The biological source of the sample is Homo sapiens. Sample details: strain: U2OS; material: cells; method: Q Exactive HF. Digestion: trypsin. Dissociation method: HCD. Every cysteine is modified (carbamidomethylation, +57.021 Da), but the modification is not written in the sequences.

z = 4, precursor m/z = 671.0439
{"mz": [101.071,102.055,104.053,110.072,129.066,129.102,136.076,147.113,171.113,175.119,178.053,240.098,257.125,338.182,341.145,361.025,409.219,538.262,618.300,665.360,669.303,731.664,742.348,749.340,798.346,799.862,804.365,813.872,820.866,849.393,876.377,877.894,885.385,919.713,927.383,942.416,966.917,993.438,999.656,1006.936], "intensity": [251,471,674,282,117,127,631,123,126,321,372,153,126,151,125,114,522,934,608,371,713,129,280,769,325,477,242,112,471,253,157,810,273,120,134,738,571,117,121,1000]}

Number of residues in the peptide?
Number of residues: 21.

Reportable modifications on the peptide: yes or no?
Negative.

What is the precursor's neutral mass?
That works out to 2680.146 Da: (m/z − 1.00728) × 4.

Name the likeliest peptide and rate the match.
RPYNSMYETREPTEEEMEAYR
Assignment confidence: confident, 99%

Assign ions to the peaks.
- 1006.936: b16++
- 538.262: y4
- 877.894: b14++
- 749.340: b6
- 942.416: b15++
- 669.303: y5
- 104.053: immonium M
- 136.076: immonium Y
- 618.300: b5
- 966.917: y15++
- 409.219: y3
- 102.055: immonium E
- 820.866: y13++
- 798.346: y6
- 175.119: y1
- 885.385: y14++
- 804.365: b13-H2O++
- 876.377: y14-H2O++
- 338.182: y2
- 927.383: y7